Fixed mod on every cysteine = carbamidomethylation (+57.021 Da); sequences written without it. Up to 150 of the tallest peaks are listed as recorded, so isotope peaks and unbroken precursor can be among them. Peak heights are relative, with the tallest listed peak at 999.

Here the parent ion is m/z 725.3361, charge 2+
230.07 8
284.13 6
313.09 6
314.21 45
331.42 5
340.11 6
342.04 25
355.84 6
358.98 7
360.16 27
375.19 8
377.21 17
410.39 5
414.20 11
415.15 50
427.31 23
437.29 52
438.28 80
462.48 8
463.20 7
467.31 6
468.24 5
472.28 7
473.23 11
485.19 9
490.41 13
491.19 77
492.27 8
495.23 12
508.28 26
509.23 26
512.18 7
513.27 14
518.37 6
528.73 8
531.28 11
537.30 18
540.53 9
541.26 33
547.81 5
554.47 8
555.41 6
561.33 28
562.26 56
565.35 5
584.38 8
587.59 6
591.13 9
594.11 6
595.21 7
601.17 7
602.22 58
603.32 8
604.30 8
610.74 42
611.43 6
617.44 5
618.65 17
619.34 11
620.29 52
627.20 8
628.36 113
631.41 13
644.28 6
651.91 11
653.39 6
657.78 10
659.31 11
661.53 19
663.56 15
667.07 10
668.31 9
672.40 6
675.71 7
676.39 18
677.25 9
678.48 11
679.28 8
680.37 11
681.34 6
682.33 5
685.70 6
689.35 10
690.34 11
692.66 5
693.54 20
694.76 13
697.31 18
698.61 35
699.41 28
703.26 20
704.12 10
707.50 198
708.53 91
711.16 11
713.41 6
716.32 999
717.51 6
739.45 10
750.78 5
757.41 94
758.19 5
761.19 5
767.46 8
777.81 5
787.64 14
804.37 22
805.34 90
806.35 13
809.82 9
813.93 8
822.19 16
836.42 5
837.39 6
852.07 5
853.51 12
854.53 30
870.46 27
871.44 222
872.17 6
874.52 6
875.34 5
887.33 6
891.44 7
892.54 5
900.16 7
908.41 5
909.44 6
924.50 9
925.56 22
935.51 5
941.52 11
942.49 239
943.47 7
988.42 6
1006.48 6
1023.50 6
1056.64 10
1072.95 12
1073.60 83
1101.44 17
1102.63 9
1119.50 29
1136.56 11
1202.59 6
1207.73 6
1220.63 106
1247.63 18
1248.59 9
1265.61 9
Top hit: QTFMANESNIER(+10.01)
Confidence in the match: 99%
Theoretical neutral mass: 1448.6593 Da
Precursor mass error: -1.2 ppm
Backbone bonds with an ion: 9 of 11
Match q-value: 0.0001
Protein match: Large ribosomal subunit protein uL13 (rplM, A6QJ60)
Organism: Staphylococcus aureus
Order not shown by the fragments: Q1-T2, E11-R12
Peak assignments:
314.21 → y2
360.16 → b3-NH3
427.31 → y3
491.19 → b4-NH3
492.27 → b4-NH3 isotope
508.28 → b4
541.26 → y4
561.33 → b5-H2O
562.26 → b5-NH3
610.74 → y10(2+)
628.36 → y5
716.32 → precursor-H2O(2+)
757.41 → y6
804.37 → b7-H2O
805.34 → b7-NH3
806.35 → b7-NH3 isotope
854.53 → y7-NH3
871.44 → y7
925.56 → y8-NH3
942.49 → y8
943.47 → y8 isotope
1073.60 → y9
1119.50 → b10-NH3
1220.63 → y10

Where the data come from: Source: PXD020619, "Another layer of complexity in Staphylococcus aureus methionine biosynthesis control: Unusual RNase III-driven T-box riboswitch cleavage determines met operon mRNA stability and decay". The biological material was derived from Staphylococcus aureus subsp. aureus str. Newman. The protease used was trypsin. Fragmented using CID. Fragment m/z values are accurate only to about 0.5.